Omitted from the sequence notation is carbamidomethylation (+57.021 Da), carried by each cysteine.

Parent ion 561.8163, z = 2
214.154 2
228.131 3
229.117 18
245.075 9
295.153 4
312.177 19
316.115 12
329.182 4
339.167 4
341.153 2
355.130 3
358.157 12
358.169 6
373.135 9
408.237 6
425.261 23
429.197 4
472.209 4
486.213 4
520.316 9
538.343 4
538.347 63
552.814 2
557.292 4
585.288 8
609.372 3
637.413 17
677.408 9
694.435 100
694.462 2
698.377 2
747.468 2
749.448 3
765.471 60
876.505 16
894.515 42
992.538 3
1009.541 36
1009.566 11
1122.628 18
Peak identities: 312.18 = y2; 425.26 = y3; 538.35 = y4; 637.41 = y5; 694.44 = y6; 765.47 = y7; 894.52 = y8; 1009.54 = y9; 229.12 = b2; 358.16 = b3; 429.20 = b4; 486.21 = b5; 585.29 = b6; 698.38 = b7; 295.15 = y2-NH3; 408.24 = y3-NH3; 677.41 = y6-NH3; 876.51 = y8-H2O; 557.29 = a6; 552.81 = precursor-H2O++; 1122.63 = precursor; 245.08 = int. DE; 316.12 = int. DEA; 373.14 = int. DEAG
ID: LDEAGVLLHR [very high, 99%]
Elemental formula: C49H83N15O15; Monoisotopic mass: 1121.6193 Da; Mass error: -1.1 ppm; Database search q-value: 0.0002; Species: Caulobacter vibrioides; Specificity: one end was not made by the enzyme; Order not shown by the fragments: H9-R10

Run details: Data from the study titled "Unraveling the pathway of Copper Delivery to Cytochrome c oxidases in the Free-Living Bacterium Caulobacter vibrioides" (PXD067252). In terms of species, the sample is from Caulobacter vibrioides NA1000. Digested with trypsin. Run on timsTOF Pro.